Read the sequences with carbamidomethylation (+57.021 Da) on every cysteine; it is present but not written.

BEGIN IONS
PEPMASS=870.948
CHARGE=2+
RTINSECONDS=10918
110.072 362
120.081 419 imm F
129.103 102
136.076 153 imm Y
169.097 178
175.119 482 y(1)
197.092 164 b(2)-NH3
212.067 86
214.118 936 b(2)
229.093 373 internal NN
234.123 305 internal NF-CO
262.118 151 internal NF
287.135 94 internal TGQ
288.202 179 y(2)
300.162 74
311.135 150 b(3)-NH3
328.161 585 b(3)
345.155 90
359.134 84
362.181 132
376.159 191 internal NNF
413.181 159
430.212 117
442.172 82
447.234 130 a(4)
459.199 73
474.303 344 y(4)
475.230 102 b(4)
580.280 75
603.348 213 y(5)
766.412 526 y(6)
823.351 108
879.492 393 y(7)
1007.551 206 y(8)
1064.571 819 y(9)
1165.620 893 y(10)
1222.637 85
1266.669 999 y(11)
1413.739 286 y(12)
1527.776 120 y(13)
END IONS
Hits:
  VNNFTTGQIYESVLR 0.99
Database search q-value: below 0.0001
Source protein: CTP synthase (pyrG, Q7WD72)
Taxon: Bordetella bronchiseptica
Measured neutral mass: 1739.881 Da
Residues the ladder does not order: V1-N2, S12-V13

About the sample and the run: Sample origin: Bordetella bronchiseptica. Proteins were cut into peptides with trypsin. Measurements were performed with Q Exactive as the instrument.